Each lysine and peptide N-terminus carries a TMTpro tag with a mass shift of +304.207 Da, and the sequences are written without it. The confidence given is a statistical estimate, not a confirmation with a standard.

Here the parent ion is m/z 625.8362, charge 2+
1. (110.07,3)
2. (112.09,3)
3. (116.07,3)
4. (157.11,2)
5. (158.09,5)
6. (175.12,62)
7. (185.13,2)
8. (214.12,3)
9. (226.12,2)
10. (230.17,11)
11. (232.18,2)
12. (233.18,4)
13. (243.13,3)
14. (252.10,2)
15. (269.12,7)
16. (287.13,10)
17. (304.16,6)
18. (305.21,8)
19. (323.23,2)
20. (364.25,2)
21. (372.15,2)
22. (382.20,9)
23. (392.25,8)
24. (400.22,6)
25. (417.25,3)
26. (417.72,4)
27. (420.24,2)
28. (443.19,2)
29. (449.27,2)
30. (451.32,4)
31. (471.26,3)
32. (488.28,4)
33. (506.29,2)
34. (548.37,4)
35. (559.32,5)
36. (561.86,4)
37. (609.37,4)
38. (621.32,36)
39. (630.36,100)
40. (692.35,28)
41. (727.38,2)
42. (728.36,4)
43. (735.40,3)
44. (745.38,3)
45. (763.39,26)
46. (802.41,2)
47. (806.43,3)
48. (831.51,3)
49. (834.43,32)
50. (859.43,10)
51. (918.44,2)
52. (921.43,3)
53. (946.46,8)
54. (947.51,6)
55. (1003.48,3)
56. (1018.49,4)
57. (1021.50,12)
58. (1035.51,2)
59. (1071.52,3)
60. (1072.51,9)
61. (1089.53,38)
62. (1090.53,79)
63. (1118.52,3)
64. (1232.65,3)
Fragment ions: imm R-17 = 112.09; y1-18 = 157.11; y1-17 = 158.09; y1 = 175.12; int(AL) = 185.13; int(AAA) = 214.12; int(LE) = 243.13; y2-17 = 287.13; y2 = 304.16; whole tag = 305.21; a1 = 364.25; b1 = 392.25; y3-17 = 400.22; y3 = 417.25; b2 = 449.27; y4-17 = 471.26; y4 = 488.28; b3 = 506.29; y5 = 559.32; b4 = 621.32; y6 = 630.36; b5 = 692.35; y7-18 = 727.38; y7-17 = 728.36; a6 = 735.40; y7 = 745.38; b6 = 763.39; y8 = 802.41; a7 = 806.43; b7 = 834.43; y9 = 859.43; b8 = 947.51
Top hit: SGGDAAALER, high, 99%
Precursor mass error: -0.7 ppm
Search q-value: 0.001
Precursor neutral mass: 1249.658 Da
Residues the ladder does not order: none

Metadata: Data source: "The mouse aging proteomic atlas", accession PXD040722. Organism(s): Mus musculus. Sample details: strain: C57BL/6J; genotype: wild type; mixed in run: ages 6, 15, 24 and 30 months. The protein sample was treated with trypsin for digestion. MS/MS acquired on Orbitrap Fusion Lumos.